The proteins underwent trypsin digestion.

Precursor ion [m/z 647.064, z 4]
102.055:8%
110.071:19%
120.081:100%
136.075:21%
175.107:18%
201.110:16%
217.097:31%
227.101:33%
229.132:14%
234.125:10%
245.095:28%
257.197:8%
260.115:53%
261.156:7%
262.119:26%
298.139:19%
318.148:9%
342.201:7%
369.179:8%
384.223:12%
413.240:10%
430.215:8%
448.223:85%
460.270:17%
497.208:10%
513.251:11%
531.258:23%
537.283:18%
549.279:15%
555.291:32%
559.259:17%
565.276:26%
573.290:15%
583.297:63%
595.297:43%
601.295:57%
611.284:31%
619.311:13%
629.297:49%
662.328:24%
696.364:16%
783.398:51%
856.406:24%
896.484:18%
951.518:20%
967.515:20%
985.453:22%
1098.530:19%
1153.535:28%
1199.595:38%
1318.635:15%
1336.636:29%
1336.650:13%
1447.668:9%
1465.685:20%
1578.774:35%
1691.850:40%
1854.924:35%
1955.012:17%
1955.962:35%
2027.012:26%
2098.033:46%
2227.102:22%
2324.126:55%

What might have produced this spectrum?
FNPEAATYLLEHTLEGHSDWVR
Conf.: high, 99%

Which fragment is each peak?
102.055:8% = immonium E
110.071:19% = immonium H
120.081:100% = immonium F
136.075:21% = immonium Y
175.107:18% = unknown
201.110:16% = unknown
217.097:31% = unknown
227.101:33% = internal-PE
229.132:14% = unknown
234.125:10% = a2+
245.095:28% = b2-NH3+
257.197:8% = unknown
260.115:53% = unknown
261.156:7% = unknown
262.119:26% = b2+
298.139:19% = internal-PEA
318.148:9% = unknown
342.201:7% = unknown
369.179:8% = internal-PEAA
384.223:12% = unknown
413.240:10% = unknown
430.215:8% = unknown
448.223:85% = unknown
460.270:17% = y3+
497.208:10% = unknown
513.251:11% = unknown
531.258:23% = a5+
537.283:18% = unknown
549.279:15% = unknown
555.291:32% = unknown
559.259:17% = b5+
565.276:26% = unknown
573.290:15% = unknown
583.297:63% = unknown
595.297:43% = unknown
601.295:57% = unknown
611.284:31% = unknown
619.311:13% = unknown
629.297:49% = unknown
662.328:24% = y5+
696.364:16% = unknown
783.398:51% = unknown
856.406:24% = y7+
896.484:18% = unknown
951.518:20% = unknown
967.515:20% = unknown
985.453:22% = y8+
1098.530:19% = y9+
1153.535:28% = unknown
1199.595:38% = y10+
1318.635:15% = y11-H2O+
1336.636:29% = y11+
1336.650:13% = unknown
1447.668:9% = y12-H2O+
1465.685:20% = y12+
1578.774:35% = y13+
1691.850:40% = y14+
1854.924:35% = y15+
1955.012:17% = unknown
1955.962:35% = y16+
2027.012:26% = y17+
2098.033:46% = y18+
2227.102:22% = y19+
2324.126:55% = y20+

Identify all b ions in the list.
b2 and b5.

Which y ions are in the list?
y3, y5, y7, y8, y9, y10, y11, y12, y13, y14, y15, y16, y17, y18, y19 and y20.

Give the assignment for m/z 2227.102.
Peak m/z 2227.102 -> y19+: the last 19 residues (EAATYLLEHTLEGHSDWVR), charge 1+.